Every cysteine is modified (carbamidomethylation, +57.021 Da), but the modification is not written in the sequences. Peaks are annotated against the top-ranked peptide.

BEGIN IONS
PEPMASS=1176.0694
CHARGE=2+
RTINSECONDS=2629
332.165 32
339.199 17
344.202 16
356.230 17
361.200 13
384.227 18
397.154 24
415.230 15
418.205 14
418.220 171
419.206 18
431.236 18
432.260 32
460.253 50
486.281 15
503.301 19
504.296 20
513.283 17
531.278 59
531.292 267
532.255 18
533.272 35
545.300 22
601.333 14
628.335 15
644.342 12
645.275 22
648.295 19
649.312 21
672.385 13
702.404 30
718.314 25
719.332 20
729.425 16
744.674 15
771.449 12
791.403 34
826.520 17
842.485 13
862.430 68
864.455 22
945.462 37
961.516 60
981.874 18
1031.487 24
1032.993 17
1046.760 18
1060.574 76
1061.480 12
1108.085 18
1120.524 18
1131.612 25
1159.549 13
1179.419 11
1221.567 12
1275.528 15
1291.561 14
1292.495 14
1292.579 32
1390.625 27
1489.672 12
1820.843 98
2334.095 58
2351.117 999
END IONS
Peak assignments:
- 361.200: y2+
- 418.220: y3+
- 532.255: y4+
- 718.314: y6+
- 945.462: y8+
- 1291.561: y11+
- 1390.625: y12+
- 1489.672: y13+
- 1820.843: y16+
- 1031.487: y19++
- 460.253: b5+
- 531.292: b6+
- 628.335: b7+
- 791.403: b8+
- 862.430: b9+
- 961.516: b10+
- 1060.574: b11+
- 1131.612: b12+
- 513.283: b6-H2O+
- 432.260: a5+
- 2351.117: p+
- 339.199: internal GLAP
- 601.333: internal PYAVVA
Assignment: FAAGLAPYAVVACDNLADNGWR (firm)
Mods: only the fixed ones
Molecular formula: C105H155N29O31S
Theoretical neutral mass: 2350.1165 Da
Mass error: +3.3 ppm
Intensity explained: 72%
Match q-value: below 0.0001
Protein match: D-mannonate oxidoreductase (CCNA_01554, A0A0H3C9R1)
Location: 180-201
Taxon: Caulobacter vibrioides
Neutral mass: 2350.124 Da
Residues the ladder does not order: F1-A3, G4-L5, C13-D14, N15-L16, A17-D18, W21-R22

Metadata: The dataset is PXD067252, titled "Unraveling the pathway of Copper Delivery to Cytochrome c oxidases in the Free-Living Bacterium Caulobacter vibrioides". Species: Caulobacter vibrioides NA1000. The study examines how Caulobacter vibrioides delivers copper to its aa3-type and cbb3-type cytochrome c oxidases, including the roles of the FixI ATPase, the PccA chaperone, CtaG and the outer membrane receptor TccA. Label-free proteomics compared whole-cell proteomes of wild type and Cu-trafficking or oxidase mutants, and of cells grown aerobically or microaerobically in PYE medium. Sample conditions: strain: NA1000; material: whole cells. Protease used: trypsin. Instrument for these spectra: timsTOF Pro.